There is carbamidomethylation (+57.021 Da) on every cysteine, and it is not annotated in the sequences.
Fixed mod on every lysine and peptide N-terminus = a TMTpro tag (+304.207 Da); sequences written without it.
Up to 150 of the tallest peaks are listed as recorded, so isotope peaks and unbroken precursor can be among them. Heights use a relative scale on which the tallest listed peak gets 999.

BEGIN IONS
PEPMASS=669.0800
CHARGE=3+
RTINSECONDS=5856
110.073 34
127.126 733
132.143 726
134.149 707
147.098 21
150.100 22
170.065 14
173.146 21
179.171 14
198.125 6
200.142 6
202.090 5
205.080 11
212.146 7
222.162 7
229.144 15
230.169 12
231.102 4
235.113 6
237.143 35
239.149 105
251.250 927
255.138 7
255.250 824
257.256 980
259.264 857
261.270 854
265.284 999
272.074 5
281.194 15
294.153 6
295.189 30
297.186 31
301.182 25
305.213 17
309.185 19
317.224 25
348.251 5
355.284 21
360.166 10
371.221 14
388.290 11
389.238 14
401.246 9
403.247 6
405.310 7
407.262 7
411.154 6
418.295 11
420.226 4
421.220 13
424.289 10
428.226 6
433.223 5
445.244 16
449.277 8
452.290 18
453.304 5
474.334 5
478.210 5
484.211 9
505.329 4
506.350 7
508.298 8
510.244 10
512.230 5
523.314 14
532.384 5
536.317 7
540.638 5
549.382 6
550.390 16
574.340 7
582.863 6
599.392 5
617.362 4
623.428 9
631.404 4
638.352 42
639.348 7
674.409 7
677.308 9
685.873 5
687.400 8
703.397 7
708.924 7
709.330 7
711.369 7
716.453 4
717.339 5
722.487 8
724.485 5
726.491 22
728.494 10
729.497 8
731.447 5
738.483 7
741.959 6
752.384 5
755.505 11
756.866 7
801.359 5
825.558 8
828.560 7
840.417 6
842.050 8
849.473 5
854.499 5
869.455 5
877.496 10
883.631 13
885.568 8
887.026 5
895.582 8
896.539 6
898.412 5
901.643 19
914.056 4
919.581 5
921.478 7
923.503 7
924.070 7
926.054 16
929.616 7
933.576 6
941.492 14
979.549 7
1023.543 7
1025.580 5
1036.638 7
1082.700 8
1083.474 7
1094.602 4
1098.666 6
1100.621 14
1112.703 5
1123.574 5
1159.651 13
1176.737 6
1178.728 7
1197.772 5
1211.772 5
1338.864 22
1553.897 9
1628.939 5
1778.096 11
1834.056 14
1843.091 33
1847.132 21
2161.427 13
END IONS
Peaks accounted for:
ion	m/z
y2 +KK	883.631
y5 +NTV	1197.772
y5++	599.392
y8++ +DIG	741.959
b1 +F	452.290
b2 +A	523.314
b3 +D	638.352
b7	1023.543
a1	424.289
tag ion	305.213
reporter ion	127.126
reporter ion	132.143
reporter ion	134.149
Peptide candidates:
1. FADIGNTVKK (0.90)
Elemental formula: C73[13C]21H156N16[15N]6O24; Monoisotopic mass: 2004.2189 Da; Precursor mass error: -0.4 ppm; Bond coverage: 6 of 9; Protein: Uridine 5'-monophosphate synthase (Umps, G3GSP0); Position in protein: 315-324

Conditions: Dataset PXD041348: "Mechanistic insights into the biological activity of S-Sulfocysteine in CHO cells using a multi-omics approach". In terms of species, the sample is from Cricetulus griseus. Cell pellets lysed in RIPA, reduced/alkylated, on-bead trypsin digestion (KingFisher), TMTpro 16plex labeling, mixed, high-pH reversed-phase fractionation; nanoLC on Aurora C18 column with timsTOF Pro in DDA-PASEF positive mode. Digestion enzyme: trypsin. Instrument: timsTOF Pro.